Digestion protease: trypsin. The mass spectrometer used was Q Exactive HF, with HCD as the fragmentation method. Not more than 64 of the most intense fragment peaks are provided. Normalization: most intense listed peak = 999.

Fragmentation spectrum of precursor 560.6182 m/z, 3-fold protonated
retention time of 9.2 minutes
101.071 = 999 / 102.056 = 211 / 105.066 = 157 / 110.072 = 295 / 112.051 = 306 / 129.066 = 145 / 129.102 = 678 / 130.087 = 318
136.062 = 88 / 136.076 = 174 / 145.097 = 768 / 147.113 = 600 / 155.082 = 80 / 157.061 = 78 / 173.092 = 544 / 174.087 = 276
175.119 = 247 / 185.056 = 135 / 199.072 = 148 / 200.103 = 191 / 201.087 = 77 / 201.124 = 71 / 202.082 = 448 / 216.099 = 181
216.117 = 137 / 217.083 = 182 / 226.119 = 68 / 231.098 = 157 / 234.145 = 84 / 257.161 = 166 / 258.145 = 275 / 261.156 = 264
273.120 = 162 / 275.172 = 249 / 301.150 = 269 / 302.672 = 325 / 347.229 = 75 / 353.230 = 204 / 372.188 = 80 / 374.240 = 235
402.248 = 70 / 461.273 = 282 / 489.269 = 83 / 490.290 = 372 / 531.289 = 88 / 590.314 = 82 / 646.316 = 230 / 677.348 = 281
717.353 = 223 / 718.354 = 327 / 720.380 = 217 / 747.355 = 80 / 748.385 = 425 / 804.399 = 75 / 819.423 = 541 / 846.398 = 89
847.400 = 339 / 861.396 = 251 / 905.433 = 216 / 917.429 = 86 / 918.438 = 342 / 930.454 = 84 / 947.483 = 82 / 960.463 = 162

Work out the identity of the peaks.
m/z 101.071: Imm-Q
m/z 129.102: y1-H2O
m/z 147.113: y1
m/z 490.290: b4
m/z 130.087: y1-NH3
m/z 110.072: Imm-H
m/z 258.145: y2-NH3
m/z 861.396: y7
m/z 275.172: y2
m/z 374.240: y3
m/z 720.380: b6
m/z 102.056: Imm-E
m/z 353.230: b3
m/z 257.161: y2-H2O
m/z 960.463: y8
m/z 489.269: y4
m/z 747.355: y6

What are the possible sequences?
RPVHTEVNEEDVQK (0.99)

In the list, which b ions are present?
b3, b4 and b6.